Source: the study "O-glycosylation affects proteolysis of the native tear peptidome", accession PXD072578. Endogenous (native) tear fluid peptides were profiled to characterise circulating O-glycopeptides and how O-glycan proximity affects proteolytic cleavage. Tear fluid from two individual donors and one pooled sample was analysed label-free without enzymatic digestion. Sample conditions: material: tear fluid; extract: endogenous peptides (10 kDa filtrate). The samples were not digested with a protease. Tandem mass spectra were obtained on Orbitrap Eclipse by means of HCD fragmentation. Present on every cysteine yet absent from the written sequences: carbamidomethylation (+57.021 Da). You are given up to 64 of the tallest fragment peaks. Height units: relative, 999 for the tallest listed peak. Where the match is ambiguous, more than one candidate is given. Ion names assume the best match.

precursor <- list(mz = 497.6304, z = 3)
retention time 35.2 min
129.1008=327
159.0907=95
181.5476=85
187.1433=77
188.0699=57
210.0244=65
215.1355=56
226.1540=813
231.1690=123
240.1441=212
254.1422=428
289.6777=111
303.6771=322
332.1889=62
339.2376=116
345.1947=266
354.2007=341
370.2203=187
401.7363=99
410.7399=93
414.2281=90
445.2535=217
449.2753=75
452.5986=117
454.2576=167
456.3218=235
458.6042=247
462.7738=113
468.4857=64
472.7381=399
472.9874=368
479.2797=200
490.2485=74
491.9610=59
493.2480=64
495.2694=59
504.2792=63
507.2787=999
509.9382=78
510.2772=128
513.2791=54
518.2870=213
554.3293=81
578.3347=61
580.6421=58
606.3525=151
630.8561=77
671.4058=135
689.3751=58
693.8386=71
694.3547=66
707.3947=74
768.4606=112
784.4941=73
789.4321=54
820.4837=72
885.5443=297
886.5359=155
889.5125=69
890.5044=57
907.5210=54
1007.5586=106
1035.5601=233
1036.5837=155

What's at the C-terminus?
That is valine (V).

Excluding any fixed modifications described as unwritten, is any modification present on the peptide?
Modifications to report: none.

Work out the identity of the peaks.
  226.1540 int PK
  231.1690 y2
  254.1422 b4++
  303.6771 b5++
  339.2376 int PKI
  345.1947 b6-H2O++
  354.2007 b6++
  370.2203 b3
  401.7363 b7-H2O++
  410.7399 b7++
  445.2535 b8-H2O++
  454.2576 b8++
  456.3218 y4
  490.2485 b4-NH3
  491.9610 precursor-NH3+++
  507.2787 b4
  518.2870 b9++
  606.3525 b5
  630.8561 b11++
  671.4058 y6
  689.3751 b6-H2O
  707.3947 b6
  784.4941 y7
  820.4837 b7
  885.5443 y8
  889.5125 b8-H2O
  907.5210 b8
  1035.5601 b9

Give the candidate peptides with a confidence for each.
RVNHVTLSQPKIV, high, 99%

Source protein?
Beta-2-microglobulin (B2M, P61769), residues 101 to 113.